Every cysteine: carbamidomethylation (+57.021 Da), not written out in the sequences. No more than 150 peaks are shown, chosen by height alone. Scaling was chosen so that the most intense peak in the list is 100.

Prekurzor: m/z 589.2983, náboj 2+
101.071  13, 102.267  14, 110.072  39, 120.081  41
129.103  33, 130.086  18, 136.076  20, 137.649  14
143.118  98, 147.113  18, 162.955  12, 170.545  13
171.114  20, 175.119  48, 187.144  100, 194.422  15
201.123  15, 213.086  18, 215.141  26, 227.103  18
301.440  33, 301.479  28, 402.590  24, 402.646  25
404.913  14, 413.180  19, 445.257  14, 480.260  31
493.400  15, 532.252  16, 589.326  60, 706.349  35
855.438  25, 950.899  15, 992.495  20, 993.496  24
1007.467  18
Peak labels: 147.11 -> y1 | 480.26 -> y3 | 706.35 -> y5 | 1007.47 -> y8 | 171.11 -> b2 | 129.10 -> y1-H2O | 130.09 -> y1-NH3 | 143.12 -> a2 | 413.18 -> int(PEW) | 120.08 -> imm F
Best match: GISDVPEWFK (probable)
Modified residues: none | Mass error: +0.4 ppm | Explained intensity: 33% | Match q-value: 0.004 | Measured neutral mass: 1176.582 Da | Order not shown by the fragments: G1-I2, S3-V5, P6-E7, W8-F9

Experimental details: This one is from Sus scrofa domesticus. enzyme=trypsin. The fragmentation method was HCD, and the measurements were made on Q Exactive HF.